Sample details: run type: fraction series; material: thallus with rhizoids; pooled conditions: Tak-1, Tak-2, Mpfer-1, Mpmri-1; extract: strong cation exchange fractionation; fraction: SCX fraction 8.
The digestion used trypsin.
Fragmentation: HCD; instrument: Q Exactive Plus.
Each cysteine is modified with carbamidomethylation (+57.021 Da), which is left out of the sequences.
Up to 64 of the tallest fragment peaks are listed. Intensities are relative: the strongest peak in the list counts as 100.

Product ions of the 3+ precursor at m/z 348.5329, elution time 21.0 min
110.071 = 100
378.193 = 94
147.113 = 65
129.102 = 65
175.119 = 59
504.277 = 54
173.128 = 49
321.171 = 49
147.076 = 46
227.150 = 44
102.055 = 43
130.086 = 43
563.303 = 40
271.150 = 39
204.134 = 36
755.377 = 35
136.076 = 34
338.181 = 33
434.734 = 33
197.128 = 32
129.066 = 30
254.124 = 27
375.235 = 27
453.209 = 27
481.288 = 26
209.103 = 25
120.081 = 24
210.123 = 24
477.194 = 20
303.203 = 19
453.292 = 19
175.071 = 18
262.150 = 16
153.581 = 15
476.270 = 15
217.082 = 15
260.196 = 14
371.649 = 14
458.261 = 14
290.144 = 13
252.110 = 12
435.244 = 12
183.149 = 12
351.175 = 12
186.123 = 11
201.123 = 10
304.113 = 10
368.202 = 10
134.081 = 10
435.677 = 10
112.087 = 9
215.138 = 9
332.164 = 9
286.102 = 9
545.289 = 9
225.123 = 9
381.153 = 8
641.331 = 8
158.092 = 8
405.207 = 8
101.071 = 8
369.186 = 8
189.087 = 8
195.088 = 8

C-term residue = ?
K = lysine.

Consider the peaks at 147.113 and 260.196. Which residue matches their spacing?
Peak-to-peak difference 113.083; matches leucine or isoleucine (L/I), residue mass 113.084.

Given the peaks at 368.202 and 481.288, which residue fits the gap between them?
Observed 113.086, residue mass 113.084, matched to leucine or isoleucine (L/I).

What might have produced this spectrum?
NRPISESLK
ID confidence: 99%
Next best: none

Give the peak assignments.
y1 147.113 | y2 260.196 | y4 476.270 | y5 563.303 | b2 271.150 | b3 368.202 | b4 481.288 | y1-H2O 129.102 | y1-NH3 130.086 | y4-H2O 458.261 | y5-H2O 545.289 | b2-NH3 254.124 | b3-NH3 351.175 | a4 453.292 | immonium E 102.055 | immonium R-NH3 112.087
Likely also present: SSLGGHEISR, 3+, precursor 348.18. Ions: b2 175.071 | y1 175.119 | y2 262.150 | y3 375.235 | y4 504.277 | y5 641.331 | y7 755.377